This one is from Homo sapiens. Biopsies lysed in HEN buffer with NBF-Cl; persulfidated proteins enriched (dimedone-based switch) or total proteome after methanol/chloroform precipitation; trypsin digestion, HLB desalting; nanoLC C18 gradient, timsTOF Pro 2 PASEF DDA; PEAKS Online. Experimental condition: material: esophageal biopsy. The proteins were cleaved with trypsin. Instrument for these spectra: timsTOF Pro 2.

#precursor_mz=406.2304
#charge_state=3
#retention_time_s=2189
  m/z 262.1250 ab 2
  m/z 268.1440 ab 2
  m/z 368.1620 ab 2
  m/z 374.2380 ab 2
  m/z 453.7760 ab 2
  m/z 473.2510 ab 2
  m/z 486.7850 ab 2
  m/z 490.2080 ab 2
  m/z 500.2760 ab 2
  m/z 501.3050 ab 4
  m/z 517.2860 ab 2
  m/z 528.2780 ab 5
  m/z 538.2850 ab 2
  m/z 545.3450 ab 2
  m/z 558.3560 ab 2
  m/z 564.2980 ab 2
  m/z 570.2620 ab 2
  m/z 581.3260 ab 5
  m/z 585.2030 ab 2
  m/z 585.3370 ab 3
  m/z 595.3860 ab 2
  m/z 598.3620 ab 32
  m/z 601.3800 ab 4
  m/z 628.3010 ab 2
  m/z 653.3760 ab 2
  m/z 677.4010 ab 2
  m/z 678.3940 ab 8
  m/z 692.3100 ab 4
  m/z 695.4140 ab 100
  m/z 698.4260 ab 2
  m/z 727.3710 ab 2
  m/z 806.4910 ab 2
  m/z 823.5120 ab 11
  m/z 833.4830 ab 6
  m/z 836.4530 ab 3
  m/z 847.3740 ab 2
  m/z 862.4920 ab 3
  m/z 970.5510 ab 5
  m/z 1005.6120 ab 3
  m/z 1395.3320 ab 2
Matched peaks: y4 501.3050, y5 +P 598.3620, y6 +P 695.4140, y7 +K 823.5120, y8 +M(+15.99) 970.5510, y5-NH3 581.3260, y6-NH3 678.3940, y7-NH3 806.4910, y9-CH4SO 1005.6120
What it could be:
  FVM(+15.99)KPPQVVR, probability 99%
Modifications: oxidation on M3
Chemical formula: C56H93N15O13S
Monoisotopic mass: 1215.6798 Da
Precursor mass error: -8.6 ppm
Share of listed intensity explained: 70%
Bond coverage: 5 of 9
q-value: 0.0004
From protein: Eukaryotic translation initiation factor 2 subunit 2 (EIF2S2, P20042)
Protein positions: 202-211
Stretches of unproven order: F1-V2, Q7-R10